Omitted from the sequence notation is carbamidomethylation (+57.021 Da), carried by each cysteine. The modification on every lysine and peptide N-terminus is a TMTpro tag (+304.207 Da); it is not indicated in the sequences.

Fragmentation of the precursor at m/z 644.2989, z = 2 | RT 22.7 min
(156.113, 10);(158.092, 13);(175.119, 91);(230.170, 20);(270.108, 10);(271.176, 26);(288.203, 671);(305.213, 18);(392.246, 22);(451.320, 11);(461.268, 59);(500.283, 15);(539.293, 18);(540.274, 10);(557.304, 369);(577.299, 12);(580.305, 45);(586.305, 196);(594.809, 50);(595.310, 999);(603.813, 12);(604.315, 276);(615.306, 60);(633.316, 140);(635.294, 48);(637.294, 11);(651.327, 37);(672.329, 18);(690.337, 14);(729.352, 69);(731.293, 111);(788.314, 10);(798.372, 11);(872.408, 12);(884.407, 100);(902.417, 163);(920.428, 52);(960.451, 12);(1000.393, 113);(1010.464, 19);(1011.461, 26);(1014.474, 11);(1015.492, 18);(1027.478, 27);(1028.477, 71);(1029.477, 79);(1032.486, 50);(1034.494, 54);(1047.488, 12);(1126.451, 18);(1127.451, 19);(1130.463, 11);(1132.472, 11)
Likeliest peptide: SS[+79.9663]GDGPDLR (0.98)
Molecular formula: C43[13C]7H84N13[15N]2O22P; Calculated mass: 1286.5829 Da; Precursor error: +0.3 ppm; Stretches of unproven order: P6-D7
Identified fragments:
175.119 → y1
288.203 → y2
500.283 → y4
557.304 → y5
672.329 → y6
729.352 → y7
392.246 → b1
731.293 → b4
788.314 → b5
1000.393 → b7
158.092 → y1-NH3
271.176 → y2-NH3
539.293 → y5-H2O
540.274 → y5-NH3
798.372 → y8-H3PO4
461.268 → b2-H3PO4
633.316 → b4-H3PO4
690.337 → b5-H3PO4
902.417 → b7-H3PO4
1015.492 → b8-H3PO4
595.310 → precursor-H3PO4++
635.294 → precursor-H2O++
270.108 → int DGP
305.213 → intact tag

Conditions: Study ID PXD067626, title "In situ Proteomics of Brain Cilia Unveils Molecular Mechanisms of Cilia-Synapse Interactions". The sample under study is from Mus musculus. Sample conditions: extract: streptavidin-enriched biotinylated proteins. The peptides result from digestion with trypsin. Precursors were fragmented using HCD.